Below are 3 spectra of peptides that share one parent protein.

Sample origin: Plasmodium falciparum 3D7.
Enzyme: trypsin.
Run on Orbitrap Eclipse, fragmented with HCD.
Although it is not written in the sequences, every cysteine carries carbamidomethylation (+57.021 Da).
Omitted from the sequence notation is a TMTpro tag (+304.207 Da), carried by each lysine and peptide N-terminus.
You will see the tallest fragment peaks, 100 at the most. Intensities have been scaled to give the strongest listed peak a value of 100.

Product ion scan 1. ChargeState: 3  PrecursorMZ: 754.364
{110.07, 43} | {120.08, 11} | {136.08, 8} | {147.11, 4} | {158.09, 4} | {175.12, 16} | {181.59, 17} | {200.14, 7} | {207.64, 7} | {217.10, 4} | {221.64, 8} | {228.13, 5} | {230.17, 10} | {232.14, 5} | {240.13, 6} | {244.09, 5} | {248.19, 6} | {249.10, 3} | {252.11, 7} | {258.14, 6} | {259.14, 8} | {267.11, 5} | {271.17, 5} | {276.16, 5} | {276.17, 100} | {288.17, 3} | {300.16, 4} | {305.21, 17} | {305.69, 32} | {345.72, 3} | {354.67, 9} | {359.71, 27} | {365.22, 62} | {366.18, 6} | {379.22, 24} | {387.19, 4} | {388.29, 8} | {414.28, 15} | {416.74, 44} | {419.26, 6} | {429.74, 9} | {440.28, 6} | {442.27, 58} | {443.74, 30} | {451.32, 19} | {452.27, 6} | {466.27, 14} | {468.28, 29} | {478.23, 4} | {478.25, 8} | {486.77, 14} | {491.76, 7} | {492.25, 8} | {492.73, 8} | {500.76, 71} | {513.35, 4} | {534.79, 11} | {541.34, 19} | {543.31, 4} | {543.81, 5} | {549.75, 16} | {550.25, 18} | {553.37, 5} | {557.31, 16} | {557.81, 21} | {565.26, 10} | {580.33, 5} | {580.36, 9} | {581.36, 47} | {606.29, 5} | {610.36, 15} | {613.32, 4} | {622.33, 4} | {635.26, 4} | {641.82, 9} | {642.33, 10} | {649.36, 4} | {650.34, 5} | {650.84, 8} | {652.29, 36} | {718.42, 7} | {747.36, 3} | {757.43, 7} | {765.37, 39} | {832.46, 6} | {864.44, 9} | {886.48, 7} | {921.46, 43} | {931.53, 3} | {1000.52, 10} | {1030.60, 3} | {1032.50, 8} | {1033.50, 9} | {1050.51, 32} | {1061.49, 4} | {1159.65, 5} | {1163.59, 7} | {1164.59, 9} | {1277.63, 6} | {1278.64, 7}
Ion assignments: y1+ +R = 175.12, y2+ +T = 276.17, y4+ +SD = 478.23, y5+ +S = 565.26, y6+ +S = 652.29, y7+ +I = 765.37, y8+ +V = 864.44, y9+ +G = 921.46, y10+ +E = 1050.51, y11+ +L = 1163.59, y12+ +N = 1277.63, b1+ +H = 442.27, b1++ = 221.64, b2+ +V = 541.34, b2++ = 271.17, b3++ +S(ph) = 354.67, b5++ +FE = 492.73, b6++ +N = 549.75, b7++ +L = 606.29, y1-NH3+ = 158.09, y2-NH3+ = 259.14, y6-NH3+ = 635.26, y7-H2O+ = 747.36, y10-H2O+ = 1032.50, b3-H3PO4+ = 610.36, b3-H3PO4++ = 305.69, b4-H3PO4+ = 757.43, b4-H3PO4++ = 379.22, b5-H3PO4+ = 886.48, b5-H3PO4++ = 443.74, b6-H3PO4+ = 1000.52, b6-H3PO4++ = 500.76, b7-H3PO4++ = 557.31, b9-H3PO4++ = 650.34, a1+ = 414.28, a2+ = 513.35, int NL-CO = 200.14, int NL = 228.13, int EN = 244.09, int LEG = 300.16, H immonium = 110.07, F immonium = 120.08, whole tag = 305.21, b6++ isotope = 550.25, b7-H3PO4++ isotope = 557.81, b9-H3PO4++ isotope = 650.84, y10-H2O+ isotope = 1033.50, y11+ isotope = 1164.59, y12+ isotope = 1278.64
Matches:
1) HVS(ph)FENLEGVISSSDTR (99%)

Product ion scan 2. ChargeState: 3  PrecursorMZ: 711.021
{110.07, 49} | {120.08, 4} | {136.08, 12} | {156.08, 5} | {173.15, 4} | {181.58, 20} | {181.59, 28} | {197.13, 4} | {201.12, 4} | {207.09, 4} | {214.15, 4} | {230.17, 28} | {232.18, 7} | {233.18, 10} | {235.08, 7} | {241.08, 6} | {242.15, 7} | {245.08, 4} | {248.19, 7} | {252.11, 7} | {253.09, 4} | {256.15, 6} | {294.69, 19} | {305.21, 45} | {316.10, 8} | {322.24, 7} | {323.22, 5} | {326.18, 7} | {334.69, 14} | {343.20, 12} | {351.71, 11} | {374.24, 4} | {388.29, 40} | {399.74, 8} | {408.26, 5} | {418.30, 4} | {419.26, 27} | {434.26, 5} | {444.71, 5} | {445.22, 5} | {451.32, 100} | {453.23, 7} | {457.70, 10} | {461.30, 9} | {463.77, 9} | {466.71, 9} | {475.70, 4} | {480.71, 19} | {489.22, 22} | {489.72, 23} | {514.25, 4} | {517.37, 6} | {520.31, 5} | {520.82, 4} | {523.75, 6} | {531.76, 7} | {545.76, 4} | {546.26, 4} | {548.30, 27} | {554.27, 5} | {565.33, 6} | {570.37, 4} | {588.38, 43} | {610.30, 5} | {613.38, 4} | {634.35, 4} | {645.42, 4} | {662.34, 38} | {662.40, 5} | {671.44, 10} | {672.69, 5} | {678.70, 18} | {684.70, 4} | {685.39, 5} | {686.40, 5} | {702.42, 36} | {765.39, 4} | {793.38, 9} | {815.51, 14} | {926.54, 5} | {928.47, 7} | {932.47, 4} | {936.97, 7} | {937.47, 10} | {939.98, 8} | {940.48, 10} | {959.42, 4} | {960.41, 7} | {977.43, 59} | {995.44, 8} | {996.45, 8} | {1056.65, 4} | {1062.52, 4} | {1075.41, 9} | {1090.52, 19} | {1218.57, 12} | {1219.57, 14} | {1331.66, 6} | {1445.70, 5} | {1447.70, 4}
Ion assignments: y1+ +K = 451.32, y2+ +H = 588.38, y2++ = 294.69, y3+ +N = 702.42, y3++ = 351.71, y4+ +I = 815.51, y4++ = 408.26, y6+ +IQ = 1056.65, b1+ +N = 419.26, b2+ +E = 548.30, b3+ +N = 662.34, b4+ +M = 793.38, b6+ +S(ph)D = 1075.41, y2-H2O+ = 570.37, y3-NH3+ = 685.39, y3-NH3++ = 343.20, y4-NH3++ = 399.74, y5-NH3+ = 926.54, y5-NH3++ = 463.77, b6-H3PO4+ = 977.43, b7-H3PO4+ = 1090.52, b8-H3PO4+ = 1218.57, b9-H3PO4+ = 1331.66, b10-H3PO4+ = 1445.70, a2+ = 520.31, a3+ = 634.35, a4+ = 765.39, int IQ-CO = 214.15, int IQ = 242.15, int NH = 252.11, H immonium = 110.07, whole tag = 305.21, b8-H3PO4+ isotope = 1219.57
Matches:
1) NENMS(ph)DIQINHK (99%)

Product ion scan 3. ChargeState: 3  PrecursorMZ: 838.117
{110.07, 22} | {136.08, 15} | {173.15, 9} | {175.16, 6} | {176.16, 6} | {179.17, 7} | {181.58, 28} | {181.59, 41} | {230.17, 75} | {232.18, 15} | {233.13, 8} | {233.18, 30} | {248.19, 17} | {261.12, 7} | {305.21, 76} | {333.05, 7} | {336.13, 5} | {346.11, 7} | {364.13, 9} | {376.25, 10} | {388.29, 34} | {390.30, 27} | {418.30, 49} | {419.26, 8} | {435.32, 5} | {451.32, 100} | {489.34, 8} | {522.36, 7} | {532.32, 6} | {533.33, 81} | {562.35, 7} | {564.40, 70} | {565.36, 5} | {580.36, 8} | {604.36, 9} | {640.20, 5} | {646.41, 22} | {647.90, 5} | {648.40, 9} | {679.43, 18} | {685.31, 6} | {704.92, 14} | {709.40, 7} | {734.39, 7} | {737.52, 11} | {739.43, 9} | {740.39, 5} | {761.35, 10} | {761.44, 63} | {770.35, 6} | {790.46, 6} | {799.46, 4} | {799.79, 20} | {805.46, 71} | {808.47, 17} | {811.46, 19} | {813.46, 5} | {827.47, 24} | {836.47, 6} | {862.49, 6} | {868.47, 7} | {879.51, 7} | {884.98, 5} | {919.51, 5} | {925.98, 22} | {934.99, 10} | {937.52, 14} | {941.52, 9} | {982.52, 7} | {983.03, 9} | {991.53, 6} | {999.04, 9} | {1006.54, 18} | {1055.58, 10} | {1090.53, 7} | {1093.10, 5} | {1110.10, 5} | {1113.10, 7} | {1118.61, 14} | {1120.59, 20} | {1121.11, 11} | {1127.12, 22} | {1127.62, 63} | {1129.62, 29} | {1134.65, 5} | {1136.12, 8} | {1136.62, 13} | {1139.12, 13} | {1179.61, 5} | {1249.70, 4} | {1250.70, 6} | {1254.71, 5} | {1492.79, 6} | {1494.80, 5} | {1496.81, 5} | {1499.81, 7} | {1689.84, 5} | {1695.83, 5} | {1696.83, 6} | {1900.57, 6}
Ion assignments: y1+ +K = 451.32, y2+ +L = 564.40, y3+ +D = 679.43, y4+ +E = 808.47, y5+ +E = 937.52, b1+ +I = 418.30, b2+ +D = 533.33, b3+ +I = 646.41, b4+ +D = 761.44, b5+ +T = 862.49, b6++ +K = 647.90, b7++ +N = 704.92, y4-H2O+ = 790.46, y5-H2O+ = 919.51, y6-H3PO4+ = 1006.54, y7-H3PO4+ = 1120.59, y9-H3PO4++ = 827.47, y10-H3PO4++ = 884.98, y11-H3PO4++ = 941.52, y12-H3PO4++ = 999.04, b8-H3PO4++ = 739.43, b10-H3PO4++ = 868.47, b11-H3PO4++ = 925.98, b12-H3PO4++ = 982.52, a1+ = 390.30, prec-H3PO4+++ = 805.46, int TKN = 648.40, whole tag = 305.21, b12-H3PO4++ isotope = 983.03
Matches:
1) IDIDTKNS(ph)EEDLK (99%)

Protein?
Serine/threonine protein kinase, putative (PF3D7_1356800, Q8IDD4).